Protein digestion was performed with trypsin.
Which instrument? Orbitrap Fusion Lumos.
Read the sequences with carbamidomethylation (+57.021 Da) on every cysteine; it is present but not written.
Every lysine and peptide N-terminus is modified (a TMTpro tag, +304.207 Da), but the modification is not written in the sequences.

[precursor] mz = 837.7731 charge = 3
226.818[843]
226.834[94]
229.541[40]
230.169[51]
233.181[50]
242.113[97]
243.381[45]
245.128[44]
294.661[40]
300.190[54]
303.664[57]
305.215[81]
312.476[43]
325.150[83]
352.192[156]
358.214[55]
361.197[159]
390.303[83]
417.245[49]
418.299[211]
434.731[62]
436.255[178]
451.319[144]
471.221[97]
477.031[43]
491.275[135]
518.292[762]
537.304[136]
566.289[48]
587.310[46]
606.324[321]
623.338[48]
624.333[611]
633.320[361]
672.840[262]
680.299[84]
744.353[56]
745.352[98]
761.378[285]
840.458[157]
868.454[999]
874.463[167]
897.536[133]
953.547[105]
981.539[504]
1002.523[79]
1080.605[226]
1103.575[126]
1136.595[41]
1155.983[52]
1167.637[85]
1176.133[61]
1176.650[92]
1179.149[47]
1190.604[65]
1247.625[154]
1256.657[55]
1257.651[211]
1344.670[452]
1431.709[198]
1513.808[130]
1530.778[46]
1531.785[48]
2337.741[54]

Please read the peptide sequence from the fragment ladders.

Precursor record: m/z 837.7731 | charge 3+ | neutral mass 2510.297 Da.

y fragments, read from the C-terminus, starting with one water and one proton (19.018):
y(n) 417.245: +398.227 = a gap (residues unknown)
y(n) 518.292: +101.047 = T
y(n) 633.320: +115.028 = a gap consistent with D
y(n) 761.378: +128.058 = Q
y(n) 874.463: +113.085 = L/I
y(n) 1002.523: +128.060 = Q
y(n) 1103.575: +101.052 = T
y(n) 1190.604: +87.029 = S
y(n) 1247.625: +57.021 = G
y(n) 1344.670: +97.045 = P
y(n) 1431.709: +87.039 = S
y(n) 1530.778: +99.069 = V
Mass difference, last y ion to MH+: 980.53 = a gap (residues unknown)

The b-ion series, read from the N-terminus, with a start of 1.007 (one proton):
b1 436.255: +435.248 = M with the terminal +304.21
b2 537.304: +101.049 = T
b3 624.333: +87.029 = S
b5 868.454: +244.121 = tentatively F + P, or L/I + M, order unknown
b6 981.539: +113.085 = L/I
b7 1080.605: +99.066 = V
b8 1167.637: +87.032 = S

Partial sequence: MTS[244.121]LVSPGSTQLQ[115.028]T[398.227]. Leu and Ile weigh the same, so both are written L.

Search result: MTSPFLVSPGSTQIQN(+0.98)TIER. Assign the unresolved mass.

244.121: PF, 244.121 by calculation
115.028: N(+0.98), 115.027 by calculation
398.227: IER, 398.228 by calculation
Its calculated mass is 2510.301 Da, and the precursor gives 2510.297.

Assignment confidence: high, 99%
Identified fragments:
  242.113 internal-SPG
  245.128 internal-PF
  300.190 internal-LVS
  305.215 cleaved tag
  358.214 internal-PFL
  417.245 y3
  436.255 b1
  471.221 internal-PGSTQ
  518.292 y4
  537.304 b2
  606.324 b3-H2O
  624.333 b3
  633.320 y5
  672.840 y12(2+)
  744.353 y6-NH3
  761.378 y6
  840.458 a5
  868.454 b5
  874.463 y7
  953.547 a6
  981.539 b6
  1002.523 y8
  1080.605 b7
  1103.575 y9
  1167.637 b8
  1190.604 y10
  1247.625 y11
  1344.670 y12
  1431.709 y13
  1530.778 y14
  1531.785 y14 isotope